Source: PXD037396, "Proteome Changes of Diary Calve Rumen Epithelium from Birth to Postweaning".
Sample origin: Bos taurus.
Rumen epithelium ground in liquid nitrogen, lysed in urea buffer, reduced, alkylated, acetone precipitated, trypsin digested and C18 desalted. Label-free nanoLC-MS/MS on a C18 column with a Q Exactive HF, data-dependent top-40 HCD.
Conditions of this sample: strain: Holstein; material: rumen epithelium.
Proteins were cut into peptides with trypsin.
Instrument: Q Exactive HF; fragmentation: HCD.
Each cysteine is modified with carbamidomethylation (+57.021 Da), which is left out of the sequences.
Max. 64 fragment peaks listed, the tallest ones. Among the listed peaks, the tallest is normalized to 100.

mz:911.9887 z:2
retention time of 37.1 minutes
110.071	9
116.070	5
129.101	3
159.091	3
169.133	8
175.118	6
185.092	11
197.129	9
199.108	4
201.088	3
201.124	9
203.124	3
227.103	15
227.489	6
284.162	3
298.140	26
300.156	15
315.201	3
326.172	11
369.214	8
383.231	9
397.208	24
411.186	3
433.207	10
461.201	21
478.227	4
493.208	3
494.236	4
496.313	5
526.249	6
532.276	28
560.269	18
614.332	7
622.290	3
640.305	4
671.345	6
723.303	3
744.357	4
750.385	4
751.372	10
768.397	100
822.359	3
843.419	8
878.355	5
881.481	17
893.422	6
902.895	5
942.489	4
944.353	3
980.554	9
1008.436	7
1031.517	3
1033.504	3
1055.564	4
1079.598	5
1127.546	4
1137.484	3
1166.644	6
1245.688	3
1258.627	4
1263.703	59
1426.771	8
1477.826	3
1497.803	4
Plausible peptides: {"VPEAYPSVVIPGPNQQK": 0.99}
Mods: none
Molecular formula: C83H131N21O25
Precursor mass error: +0.2 ppm
Share of listed intensity explained: 74%
Cleavages seen: 11 of 16
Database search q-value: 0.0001
Source protein: Uncharacterized protein (LOC783113, A0A3Q1LK53)
Location: 86-102
Annotation:
110.071	9 "unknown"
116.070	5 "unknown"
129.101	3 "y1-H2O"
159.091	3 "unknown"
169.133	8 "a2"
175.118	6 "unknown"
185.092	11 "int. PS"
197.129	9 "b2"
199.108	4 "int. PE-CO"
201.088	3 "int. EA"
201.124	9 "unknown"
203.124	3 "unknown"
227.103	15 "int. PE"
227.489	6 "unknown"
284.162	3 "int. PSV"
298.140	26 "int. PEA"
300.156	15 "unknown"
315.201	3 "unknown"
326.172	11 "b3"
369.214	8 "a4"
383.231	9 "unknown"
397.208	24 "b4"
411.186	3 "unknown"
433.207	10 "unknown"
461.201	21 "int. PEAY"
478.227	4 "unknown"
493.208	3 "unknown"
494.236	4 "int. PGPNQ"
496.313	5 "int. PSVVI"
526.249	6 "unknown"
532.276	28 "a5"
560.269	18 "b5"
614.332	7 "y5"
622.290	3 "int. PGPNQQ"
640.305	4 "unknown"
671.345	6 "y6"
723.303	3 "unknown"
744.357	4 "b7"
750.385	4 "unknown"
751.372	10 "y7-NH3"
768.397	100 "y7"
822.359	3 "unknown"
843.419	8 "b8"
878.355	5 "unknown"
881.481	17 "y8"
893.422	6 "unknown"
902.895	5 "unknown"
942.489	4 "b9"
944.353	3 "unknown"
980.554	9 "y9"
1008.436	7 "unknown"
1031.517	3 "unknown"
1033.504	3 "unknown"
1055.564	4 "b10"
1079.598	5 "unknown"
1127.546	4 "unknown"
1137.484	3 "unknown"
1166.644	6 "y11"
1245.688	3 "y12-H2O"
1258.627	4 "unknown"
1263.703	59 "y12"
1426.771	8 "y13"
1477.826	3 "unknown"
1497.803	4 "y14"